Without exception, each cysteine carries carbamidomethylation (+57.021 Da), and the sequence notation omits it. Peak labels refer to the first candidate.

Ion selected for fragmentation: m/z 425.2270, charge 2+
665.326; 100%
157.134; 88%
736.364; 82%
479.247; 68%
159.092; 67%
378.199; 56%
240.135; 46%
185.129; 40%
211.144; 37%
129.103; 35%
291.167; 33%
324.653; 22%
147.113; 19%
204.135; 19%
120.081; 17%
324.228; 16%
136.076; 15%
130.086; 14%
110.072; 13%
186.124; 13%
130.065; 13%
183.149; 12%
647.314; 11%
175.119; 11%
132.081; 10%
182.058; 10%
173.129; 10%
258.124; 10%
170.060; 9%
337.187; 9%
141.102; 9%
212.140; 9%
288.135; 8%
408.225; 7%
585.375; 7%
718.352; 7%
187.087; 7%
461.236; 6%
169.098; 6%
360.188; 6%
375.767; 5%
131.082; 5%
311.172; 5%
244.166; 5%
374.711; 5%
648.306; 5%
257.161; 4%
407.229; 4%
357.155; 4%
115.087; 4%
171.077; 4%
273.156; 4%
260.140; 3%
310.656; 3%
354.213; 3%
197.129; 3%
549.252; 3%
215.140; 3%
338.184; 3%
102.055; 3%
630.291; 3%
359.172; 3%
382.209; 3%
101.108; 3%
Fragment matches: y1 (147.113), y2 (204.135), y3 (291.167), y4 (378.199), y5 (479.247), y6 (665.326), y7 (736.364), b2 (185.129), y1-H2O (129.103), y1-NH3 (130.086), y2-H2O (186.124), y3-H2O (273.156), y4-H2O (360.188), y5-H2O (461.236), y6-H2O (647.314), y6-NH3 (648.306), y6-NH3 2+ (324.653), y7-H2O (718.352), a2 (157.134), int. AW (258.124), int. WT-CO (260.140), int. WT (288.135), int. AWT (359.172), immonium K (101.108), immonium W (159.092)
Hits:
* IAWTSSGK	near certain
Monoisotopic mass: 848.4392 Da
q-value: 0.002
Protein: Apolipoprotein B-100 (APOB, P04114)
Organism: Homo sapiens
Observed mass: 848.439 Da
Order taken from the database: none

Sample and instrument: Species in the dataset: Homo sapiens and Mycobacterium tuberculosis H37Rv. Digestion: trypsin. Instrument: Q Exactive HF-X.